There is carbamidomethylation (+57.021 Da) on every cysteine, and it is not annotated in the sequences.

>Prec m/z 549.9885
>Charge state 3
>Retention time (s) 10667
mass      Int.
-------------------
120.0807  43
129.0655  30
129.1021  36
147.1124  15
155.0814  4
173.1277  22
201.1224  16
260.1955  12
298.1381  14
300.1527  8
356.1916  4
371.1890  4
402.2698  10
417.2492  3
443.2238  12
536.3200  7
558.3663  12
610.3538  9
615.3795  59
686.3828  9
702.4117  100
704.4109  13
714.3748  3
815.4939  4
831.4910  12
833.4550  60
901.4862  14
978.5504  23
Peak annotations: 120.08 = Imm-F, 129.10 = y1-H2O, 147.11 = y1, 173.13 = IS-CO internal, 201.12 = IS internal, 260.20 = y2, 298.14 = PAE internal, 402.27 = y4, 536.32 = b4, 615.38 = y7, 702.41 = y8, 704.41 = b6, 815.49 = y9, 833.46 = b7
First choice: FKLFPAEISGGVAAIK
Probability correct: 0.99
Precursor error: +2.5 ppm | Share of listed intensity explained: 74% | Backbone bonds with an ion: 8 of 15

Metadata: The sample was sourced from Pseudomonas putida KT2440. Recorded for this sample: strain: PaW85 (KT2440 isogenic); material: whole cells; genotype: rluA deletion; medium: M9 glucose + casamino acids; time: mid-log phase. The proteins were cleaved with trypsin. Note that the instrument was LTQ Orbitrap XL.